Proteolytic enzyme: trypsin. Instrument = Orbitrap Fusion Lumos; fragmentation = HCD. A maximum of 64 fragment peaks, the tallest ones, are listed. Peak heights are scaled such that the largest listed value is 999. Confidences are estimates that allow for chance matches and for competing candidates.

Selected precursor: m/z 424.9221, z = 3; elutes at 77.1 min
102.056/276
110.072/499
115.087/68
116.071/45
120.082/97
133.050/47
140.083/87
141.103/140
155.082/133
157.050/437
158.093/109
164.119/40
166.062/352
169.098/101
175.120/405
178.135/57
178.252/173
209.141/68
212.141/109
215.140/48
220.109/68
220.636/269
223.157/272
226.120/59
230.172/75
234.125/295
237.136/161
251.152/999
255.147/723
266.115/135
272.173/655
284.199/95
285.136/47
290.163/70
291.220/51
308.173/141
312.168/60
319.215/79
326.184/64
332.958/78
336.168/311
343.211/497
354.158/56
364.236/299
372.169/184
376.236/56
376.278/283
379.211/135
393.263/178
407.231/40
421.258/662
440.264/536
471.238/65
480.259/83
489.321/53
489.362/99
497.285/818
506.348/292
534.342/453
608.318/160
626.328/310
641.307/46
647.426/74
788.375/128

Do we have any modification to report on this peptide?
No, none to report.

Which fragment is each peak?
ion	m/z
y1	175.120
y2	272.173
y3	343.211
y4	440.264
y4^2	220.636
y5	497.285
y6	626.328
b2	251.152
b3	364.236
b4	421.258
b5	534.342
b6	647.426
y1-NH3	158.093
y2-NH3	255.147
y3-NH3	326.184
y5-NH3	480.259
y6-H2O	608.318
a2	223.157
a4	393.263
a5	506.348
int PA-CO	141.103
int GP	155.082
int PA	169.098
int GPA	226.120
int IGL	284.199
int HIG	308.173
E immonium	102.056
H immonium	110.072

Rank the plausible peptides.
IHIGLIEGPAPR (prob. 0.99)

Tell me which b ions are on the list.
b2, b3, b4, b5 and b6.

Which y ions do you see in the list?
y1, y2, y3, y4, y5 and y6.